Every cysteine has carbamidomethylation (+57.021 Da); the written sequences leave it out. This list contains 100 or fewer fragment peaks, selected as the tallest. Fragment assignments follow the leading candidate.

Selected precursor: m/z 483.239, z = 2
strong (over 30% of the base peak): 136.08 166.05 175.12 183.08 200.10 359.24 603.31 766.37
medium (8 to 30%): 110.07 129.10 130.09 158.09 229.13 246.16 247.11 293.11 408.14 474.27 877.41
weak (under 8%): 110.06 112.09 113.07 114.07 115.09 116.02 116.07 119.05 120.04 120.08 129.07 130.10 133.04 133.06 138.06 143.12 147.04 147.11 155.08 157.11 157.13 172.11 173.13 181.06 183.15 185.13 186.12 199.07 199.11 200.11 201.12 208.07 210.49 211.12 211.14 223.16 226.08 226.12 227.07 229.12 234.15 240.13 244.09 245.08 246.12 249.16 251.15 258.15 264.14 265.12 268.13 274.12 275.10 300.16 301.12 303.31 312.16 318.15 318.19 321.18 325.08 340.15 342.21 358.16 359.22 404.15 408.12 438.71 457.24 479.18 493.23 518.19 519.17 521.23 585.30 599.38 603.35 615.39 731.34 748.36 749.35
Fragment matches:
175.12	y1
246.16	y2
359.24	y3
474.27	y4
603.31	y5
766.37	y6
200.10	b2
157.11	y1-H2O
158.09	y1-NH3
229.13	y2-NH3
342.21	y3-NH3
457.24	y4-NH3
585.30	y5-H2O
748.36	y6-H2O
749.35	y6-NH3
877.41	y7-NH3
438.71	y7-H2O^2
183.08	b2-NH3
172.11	a2
157.13	int. IA-CO
185.13	int. IA
201.12	int. DI-CO
227.07	int. ED-H2O
229.12	int. DI
245.08	int. ED
265.12	int. YE-CO
275.10	int. YE-H2O
293.11	int. YE
300.16	int. DIA
340.15	int. EDI-H2O
358.16	int. EDI
408.14	int. YED
521.23	int. YEDI
112.09	imm(R-NH3)
136.08	imm(Y)
Potential peptides:
1. AQYEDIAR [0.95]
Theoretical neutral mass: 964.4614 Da
Explained intensity: 69%
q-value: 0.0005
From protein: Keratin, type II cytoskeletal 4 (Krt4, P07744)
Residues: 322-329
Order taken from the database: A1-Q2

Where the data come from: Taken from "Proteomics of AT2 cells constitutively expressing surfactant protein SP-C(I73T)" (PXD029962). The sample was taken from Mus musculus. Sample details: strain: C57BL/6J; material: isolated lung alveolar type 2 cells; genotype: wild type (WT/CreERT). The protease here was trypsin. How were the spectra acquired? On Q Exactive HF, using HCD.